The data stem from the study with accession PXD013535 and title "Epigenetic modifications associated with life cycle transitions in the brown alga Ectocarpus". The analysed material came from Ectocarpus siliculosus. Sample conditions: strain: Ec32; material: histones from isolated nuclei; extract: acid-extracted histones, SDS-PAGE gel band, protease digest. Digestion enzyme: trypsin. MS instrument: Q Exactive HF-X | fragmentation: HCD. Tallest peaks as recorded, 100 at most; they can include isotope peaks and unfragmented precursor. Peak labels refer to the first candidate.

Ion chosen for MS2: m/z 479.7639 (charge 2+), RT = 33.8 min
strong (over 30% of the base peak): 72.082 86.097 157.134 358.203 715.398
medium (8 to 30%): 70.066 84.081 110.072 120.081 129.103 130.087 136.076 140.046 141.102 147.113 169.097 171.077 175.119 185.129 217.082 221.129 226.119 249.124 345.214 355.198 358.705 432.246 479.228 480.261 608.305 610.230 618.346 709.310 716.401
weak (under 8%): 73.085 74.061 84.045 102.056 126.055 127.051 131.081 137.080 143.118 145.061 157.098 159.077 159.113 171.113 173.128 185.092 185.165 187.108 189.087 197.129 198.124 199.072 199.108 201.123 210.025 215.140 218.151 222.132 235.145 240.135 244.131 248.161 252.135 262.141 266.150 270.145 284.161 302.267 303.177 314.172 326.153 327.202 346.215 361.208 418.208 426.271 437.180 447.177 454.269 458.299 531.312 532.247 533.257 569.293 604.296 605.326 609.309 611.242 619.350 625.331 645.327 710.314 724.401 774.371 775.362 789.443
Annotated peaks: immonium V (72.082), y7^2 (358.203), y7 (715.398), immonium P (70.066), b3-18 (226.119), y1 (147.113), y1-18 (129.103), y7^2 13C (358.705), y7 13C (716.401), y6 (618.346), int. PSVA (355.198), immonium K-17 (84.081), y1-17 (130.087), y4 (432.246), y2 (262.141), y5 (531.312), int. PSVAV (454.269), int. PSVAVD (569.293), b2 (145.061), y3 (361.208), int. SVP (284.161), int. SVP-18 (266.150), b2-18 (127.051), b3 (244.131), y6 13C (619.350), immonium V 13C (73.085)
Peptide matches:
  GSVPSVAVDK	near certain
Mass error: +0.1 ppm
Intensity explained: 46%
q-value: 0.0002
From protein: C-CAP/cofactor C-like domain-containing protein (Esi_0124_0040, D7FIY2)
Position in protein: 366-375
Taxon: Ectocarpus siliculosus
Precursor neutral mass: 957.513 Da
Order taken from the database: G1-S2